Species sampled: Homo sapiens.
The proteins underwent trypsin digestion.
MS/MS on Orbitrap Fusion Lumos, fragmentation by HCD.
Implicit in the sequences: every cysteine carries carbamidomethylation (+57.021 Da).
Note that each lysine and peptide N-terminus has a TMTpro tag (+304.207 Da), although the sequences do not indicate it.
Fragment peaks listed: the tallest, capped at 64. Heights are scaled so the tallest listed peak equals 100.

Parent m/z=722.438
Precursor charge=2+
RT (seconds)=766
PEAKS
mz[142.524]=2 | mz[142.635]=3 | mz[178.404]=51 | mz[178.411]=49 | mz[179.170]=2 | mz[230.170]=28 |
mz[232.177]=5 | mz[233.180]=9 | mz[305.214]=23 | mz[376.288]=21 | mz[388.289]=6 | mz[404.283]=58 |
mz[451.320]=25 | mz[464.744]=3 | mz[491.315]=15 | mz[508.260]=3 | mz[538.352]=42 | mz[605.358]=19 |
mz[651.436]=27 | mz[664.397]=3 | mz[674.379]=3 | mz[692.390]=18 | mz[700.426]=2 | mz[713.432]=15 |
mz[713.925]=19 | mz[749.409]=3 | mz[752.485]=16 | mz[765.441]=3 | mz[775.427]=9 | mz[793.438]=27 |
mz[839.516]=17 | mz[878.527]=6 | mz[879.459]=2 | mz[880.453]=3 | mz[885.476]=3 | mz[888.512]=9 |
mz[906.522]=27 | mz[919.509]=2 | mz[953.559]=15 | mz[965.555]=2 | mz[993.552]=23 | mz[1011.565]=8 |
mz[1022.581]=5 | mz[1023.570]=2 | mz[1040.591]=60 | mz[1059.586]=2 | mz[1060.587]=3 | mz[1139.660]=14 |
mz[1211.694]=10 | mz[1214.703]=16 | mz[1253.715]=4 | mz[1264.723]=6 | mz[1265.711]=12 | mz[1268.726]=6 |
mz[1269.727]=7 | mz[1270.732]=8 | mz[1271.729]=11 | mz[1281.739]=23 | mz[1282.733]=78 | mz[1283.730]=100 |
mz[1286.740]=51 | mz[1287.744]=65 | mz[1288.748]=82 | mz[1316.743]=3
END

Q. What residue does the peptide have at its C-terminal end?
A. K = lysine.

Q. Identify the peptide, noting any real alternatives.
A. VSNSTLSK, high, 99%

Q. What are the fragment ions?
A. 1040.591 is y7, 404.283 is b1, 538.352 is y2, 793.438 is b5, 651.436 is y3, 906.522 is b6, 451.320 is y1, 993.552 is b7, 305.214 is tag ion, 376.288 is a1, 713.925 is parent-NH3^2+, 605.358 is b3, 692.390 is b4, 839.516 is y5, 752.485 is y4, 713.432 is parent-H2O^2+, 953.559 is y6, 491.315 is b2, 775.427 is b5-H2O, 888.512 is b6-H2O, 878.527 is a6, 1022.581 is y7-H2O, 664.397 is a4, 765.441 is a5, 674.379 is b4-H2O, 965.555 is a7, 1023.570 is y7-NH3

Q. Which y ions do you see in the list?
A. y1, y2, y3, y4, y5, y6 and y7.

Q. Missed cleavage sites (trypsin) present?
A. Missed sites: 0.